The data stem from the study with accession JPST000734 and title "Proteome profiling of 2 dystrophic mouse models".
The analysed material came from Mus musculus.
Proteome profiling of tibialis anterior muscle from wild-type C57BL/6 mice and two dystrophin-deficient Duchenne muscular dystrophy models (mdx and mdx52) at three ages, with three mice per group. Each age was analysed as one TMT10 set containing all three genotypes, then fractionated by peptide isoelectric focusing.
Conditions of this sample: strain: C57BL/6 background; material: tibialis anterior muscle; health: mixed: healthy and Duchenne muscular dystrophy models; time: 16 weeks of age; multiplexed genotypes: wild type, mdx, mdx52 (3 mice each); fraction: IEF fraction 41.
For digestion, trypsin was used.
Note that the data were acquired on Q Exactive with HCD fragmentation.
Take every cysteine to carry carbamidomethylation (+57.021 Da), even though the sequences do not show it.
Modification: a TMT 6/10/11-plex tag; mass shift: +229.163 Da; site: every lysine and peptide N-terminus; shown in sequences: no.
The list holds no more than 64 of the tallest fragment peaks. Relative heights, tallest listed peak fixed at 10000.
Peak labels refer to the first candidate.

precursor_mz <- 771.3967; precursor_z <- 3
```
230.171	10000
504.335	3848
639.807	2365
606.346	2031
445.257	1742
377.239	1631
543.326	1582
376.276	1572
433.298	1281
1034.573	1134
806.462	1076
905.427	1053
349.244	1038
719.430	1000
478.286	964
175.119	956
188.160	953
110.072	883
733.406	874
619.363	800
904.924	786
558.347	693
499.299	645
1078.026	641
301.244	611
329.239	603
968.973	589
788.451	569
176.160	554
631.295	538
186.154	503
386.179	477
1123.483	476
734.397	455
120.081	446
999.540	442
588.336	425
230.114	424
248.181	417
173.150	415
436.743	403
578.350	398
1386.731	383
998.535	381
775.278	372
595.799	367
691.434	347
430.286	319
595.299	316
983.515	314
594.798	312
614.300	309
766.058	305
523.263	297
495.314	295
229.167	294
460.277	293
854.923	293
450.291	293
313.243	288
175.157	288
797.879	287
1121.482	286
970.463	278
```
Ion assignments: 376.276 y1 | 433.298 y2 | 504.335 y3 | 619.363 y4 | 733.406 y5 | 445.257 y6++ | 639.807 y9++ | 377.239 b1 | 478.286 b2 | 606.346 b3 | 719.430 b4 | 806.462 b5 | 1034.573 b7 | 904.924 b13++ | 436.743 y6-NH3++ | 631.295 y9-NH3++ | 460.277 b2-H2O | 588.336 b3-H2O | 788.451 b5-H2O | 349.244 a1 | 450.291 a2 | 578.350 a3 | 691.434 a4 | 230.114 internal TQ | 386.179 internal DRN | 120.081 imm. F | 230.171 whole tag | 905.427 b13++ isotope
Assignment: FTQLSIDNCDRNDAGK, firm
Modified residues: only the fixed ones
Chemical formula: C91[13C]8H160N26[15N]2O33S
Theoretical neutral mass: 2311.1632 Da
Precursor error: +2.2 ppm
Protein: Titin (Ttn, A2ASS6)
Position in protein: 25866-25881
Taxon: Mus musculus
Precursor neutral mass: 2311.168 Da
Peptide ends: one end was not made by the enzyme